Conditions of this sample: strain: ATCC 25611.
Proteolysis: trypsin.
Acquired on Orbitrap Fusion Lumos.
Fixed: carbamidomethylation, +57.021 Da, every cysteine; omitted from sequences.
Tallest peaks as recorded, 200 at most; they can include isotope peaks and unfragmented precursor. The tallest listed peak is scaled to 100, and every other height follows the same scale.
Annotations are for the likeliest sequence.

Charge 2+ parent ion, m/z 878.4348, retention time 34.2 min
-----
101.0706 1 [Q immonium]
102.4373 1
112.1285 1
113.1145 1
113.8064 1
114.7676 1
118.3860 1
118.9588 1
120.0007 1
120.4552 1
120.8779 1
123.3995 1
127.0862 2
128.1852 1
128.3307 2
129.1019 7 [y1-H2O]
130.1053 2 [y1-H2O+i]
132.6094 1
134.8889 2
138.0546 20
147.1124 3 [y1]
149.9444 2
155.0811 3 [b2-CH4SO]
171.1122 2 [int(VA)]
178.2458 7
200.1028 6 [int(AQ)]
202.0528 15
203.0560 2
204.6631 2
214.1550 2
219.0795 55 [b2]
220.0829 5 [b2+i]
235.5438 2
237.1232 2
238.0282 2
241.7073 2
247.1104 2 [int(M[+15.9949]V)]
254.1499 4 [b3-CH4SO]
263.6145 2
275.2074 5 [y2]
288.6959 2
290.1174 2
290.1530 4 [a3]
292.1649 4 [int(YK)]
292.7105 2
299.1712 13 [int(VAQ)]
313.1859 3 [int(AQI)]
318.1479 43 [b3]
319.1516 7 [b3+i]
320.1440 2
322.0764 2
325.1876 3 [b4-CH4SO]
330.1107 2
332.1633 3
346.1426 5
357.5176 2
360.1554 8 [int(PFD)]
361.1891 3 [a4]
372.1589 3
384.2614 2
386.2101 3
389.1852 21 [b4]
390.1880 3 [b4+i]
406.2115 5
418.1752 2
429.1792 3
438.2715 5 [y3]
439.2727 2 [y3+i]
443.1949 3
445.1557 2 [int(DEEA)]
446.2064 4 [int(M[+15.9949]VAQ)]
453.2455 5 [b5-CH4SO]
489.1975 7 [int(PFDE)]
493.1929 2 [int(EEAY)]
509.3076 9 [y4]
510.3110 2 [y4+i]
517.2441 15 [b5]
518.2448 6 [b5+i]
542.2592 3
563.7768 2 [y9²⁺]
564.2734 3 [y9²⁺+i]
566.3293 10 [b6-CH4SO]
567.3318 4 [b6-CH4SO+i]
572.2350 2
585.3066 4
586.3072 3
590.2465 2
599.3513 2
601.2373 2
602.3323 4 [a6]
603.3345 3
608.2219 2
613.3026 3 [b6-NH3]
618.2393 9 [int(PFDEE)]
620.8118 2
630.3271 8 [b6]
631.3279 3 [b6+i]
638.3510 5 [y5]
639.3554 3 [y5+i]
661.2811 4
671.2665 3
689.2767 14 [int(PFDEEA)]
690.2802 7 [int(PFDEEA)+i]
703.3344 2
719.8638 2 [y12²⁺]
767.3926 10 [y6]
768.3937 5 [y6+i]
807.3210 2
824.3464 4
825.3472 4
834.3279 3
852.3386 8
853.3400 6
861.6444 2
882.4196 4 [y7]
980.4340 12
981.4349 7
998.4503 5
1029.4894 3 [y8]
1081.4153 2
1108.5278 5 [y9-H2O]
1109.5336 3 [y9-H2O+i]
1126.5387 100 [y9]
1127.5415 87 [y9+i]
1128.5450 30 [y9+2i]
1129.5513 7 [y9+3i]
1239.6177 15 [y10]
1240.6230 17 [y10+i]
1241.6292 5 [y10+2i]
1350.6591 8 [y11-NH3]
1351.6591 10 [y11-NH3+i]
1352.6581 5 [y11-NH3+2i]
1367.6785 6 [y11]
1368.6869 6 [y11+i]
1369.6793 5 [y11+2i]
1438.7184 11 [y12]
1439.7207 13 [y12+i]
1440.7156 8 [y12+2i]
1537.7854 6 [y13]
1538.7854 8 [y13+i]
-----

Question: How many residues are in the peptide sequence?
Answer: Number of residues: 15.

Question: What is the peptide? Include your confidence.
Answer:
* AM[+15.9949]VAQIPFDEEAYKK (0.99)

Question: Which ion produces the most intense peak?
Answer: Peak at m/z 1126.5387, assigned y9: the last 9 residues (PFDEEAYKK), charge 1+.

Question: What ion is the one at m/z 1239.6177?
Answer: The peak at m/z 1239.6177 comes from y10, that is, the last 10 residues (IPFDEEAYKK), charge 1+.

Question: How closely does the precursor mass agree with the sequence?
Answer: That is an error of +0.1 ppm, since the calculated m/z is 878.4347.